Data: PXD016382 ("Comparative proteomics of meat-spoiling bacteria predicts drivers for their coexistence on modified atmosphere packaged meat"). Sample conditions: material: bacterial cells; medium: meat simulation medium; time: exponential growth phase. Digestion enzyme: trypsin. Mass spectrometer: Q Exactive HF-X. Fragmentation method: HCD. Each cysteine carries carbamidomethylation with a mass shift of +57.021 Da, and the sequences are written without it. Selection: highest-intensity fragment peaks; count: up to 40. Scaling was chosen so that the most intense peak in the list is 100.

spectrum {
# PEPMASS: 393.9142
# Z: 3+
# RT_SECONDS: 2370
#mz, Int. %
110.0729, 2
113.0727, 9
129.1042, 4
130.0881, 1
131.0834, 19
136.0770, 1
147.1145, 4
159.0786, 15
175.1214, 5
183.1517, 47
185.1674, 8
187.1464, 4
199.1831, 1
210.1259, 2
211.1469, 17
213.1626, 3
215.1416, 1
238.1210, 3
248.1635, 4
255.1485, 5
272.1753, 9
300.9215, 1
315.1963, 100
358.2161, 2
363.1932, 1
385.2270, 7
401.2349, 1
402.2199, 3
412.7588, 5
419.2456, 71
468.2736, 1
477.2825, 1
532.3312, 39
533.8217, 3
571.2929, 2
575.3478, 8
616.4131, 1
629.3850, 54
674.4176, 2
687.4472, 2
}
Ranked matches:
* ILEHAGVLTVK	0.85
Modified residues: none; Elemental formula: C54H94N14O15; Calculated monoisotopic mass: 1178.7023 Da; Precursor error: +15.6 ppm; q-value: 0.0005; Protein's organism: Carnobacterium maltaromaticum; Measured neutral mass: 1178.721 Da; Stretches of unproven order: G6-V10
Peak identities: {"110.0729": "H immonium", "129.1042": "y1-H2O", "130.0881": "y1-NH3", "147.1145": "y1", "199.1831": "a2", "412.7588": "y8++", "468.2736": "y9-H2O++", "477.2825": "y9++", "533.8217": "y10++", "616.4131": "y6", "687.4472": "y7"}